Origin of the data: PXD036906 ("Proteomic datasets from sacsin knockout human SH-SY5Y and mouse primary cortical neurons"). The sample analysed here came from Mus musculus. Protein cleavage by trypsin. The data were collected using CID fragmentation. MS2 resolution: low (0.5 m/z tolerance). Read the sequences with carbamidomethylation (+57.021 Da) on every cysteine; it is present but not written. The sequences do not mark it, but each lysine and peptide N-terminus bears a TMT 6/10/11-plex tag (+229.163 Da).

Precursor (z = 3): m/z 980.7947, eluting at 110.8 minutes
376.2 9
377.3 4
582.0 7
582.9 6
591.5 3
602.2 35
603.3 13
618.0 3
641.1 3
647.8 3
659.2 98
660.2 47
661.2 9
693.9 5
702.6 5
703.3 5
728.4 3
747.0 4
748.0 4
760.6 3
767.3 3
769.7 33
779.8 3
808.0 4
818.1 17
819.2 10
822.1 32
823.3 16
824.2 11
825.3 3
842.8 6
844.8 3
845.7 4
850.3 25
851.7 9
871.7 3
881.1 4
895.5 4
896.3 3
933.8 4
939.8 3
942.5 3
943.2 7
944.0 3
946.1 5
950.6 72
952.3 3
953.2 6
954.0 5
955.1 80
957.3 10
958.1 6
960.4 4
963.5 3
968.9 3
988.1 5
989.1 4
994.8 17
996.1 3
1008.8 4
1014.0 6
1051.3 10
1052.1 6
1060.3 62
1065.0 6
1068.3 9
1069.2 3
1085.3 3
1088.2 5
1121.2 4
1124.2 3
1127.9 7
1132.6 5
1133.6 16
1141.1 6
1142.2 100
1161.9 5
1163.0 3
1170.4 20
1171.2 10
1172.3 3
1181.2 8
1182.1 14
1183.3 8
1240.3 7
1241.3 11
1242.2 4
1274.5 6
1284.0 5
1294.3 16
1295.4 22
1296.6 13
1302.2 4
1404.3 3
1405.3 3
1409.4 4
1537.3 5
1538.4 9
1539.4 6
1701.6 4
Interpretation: CVEEAYSLLNEYGDDMYGPEK (0.99)
Mods: only the fixed ones; Elemental formula: C123[13C]8H196N26[15N]2O44S2; Monoisotopic mass: 2939.3611 Da; Bond coverage: 12 of 20; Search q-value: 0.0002; Protein match: THUMP domain-containing protein 1 (Thumpd1, Q99J36); Position in protein: 57-77; Precursor neutral mass: 2939.362 Da
Annotation:
- y1, 376.2
- y3, 602.2
- y3 iso1, 603.3
- b3, 618.0
- y4, 659.2
- y4 iso1, 660.2
- b4, 747.0
- b11^2+, 769.7
- b5, 818.1
- b5 iso1, 819.2
- y5, 822.1
- y5 iso1, 823.3
- b15^2+, 994.8
- b16^2+, 1060.3
- y7 or b7, 1068.3
- y18^2+, 1161.9
- b18^2+, 1170.4
- b8, 1181.2
- y9, 1240.3
- b9, 1294.3